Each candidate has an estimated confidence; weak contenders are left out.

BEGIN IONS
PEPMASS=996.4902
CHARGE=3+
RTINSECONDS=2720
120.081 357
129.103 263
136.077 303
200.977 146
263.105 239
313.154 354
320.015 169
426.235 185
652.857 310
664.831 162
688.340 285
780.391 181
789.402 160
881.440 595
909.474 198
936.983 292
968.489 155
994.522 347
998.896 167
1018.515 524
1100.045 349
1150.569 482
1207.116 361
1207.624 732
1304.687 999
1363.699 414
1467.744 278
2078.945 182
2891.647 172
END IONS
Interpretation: FDPSQLTYYGYGKYPNVLTSLEFER
Assignment confidence: 0.99
Elemental formula: C140H199N31O42
Explained intensity: 73%
Bond coverage: 12 of 24
Identified fragments:
780.391  y6
881.440  y7
994.522  y8
1207.624  y10
1304.687  y11
1467.744  y12
936.983  y16(2+)
1018.515  y17(2+)
1100.045  y18(2+)
1150.569  y19(2+)
1207.116  y20(2+)
263.105  b2
688.340  b6
313.154  int. PSQ
426.235  int. PSQL
120.081  imm. F
136.077  imm. Y

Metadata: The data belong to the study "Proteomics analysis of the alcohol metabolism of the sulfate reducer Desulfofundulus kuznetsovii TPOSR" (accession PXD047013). In terms of species, the sample is from Desulfofundulus sp. TPOSR. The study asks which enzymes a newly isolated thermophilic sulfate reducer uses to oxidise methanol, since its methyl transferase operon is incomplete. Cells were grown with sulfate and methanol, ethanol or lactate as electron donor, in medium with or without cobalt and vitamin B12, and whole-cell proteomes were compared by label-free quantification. Experimental condition: strain: TPOSR (DSM 110707); genome: GCF_011393055.1; material: cells; treatment: lactate (20 mM) as electron donor; time: mid-exponential phase. Cleaved with trypsin. Spectra were acquired by HCD fragmentation; the instrument was Orbitrap Exploris 480.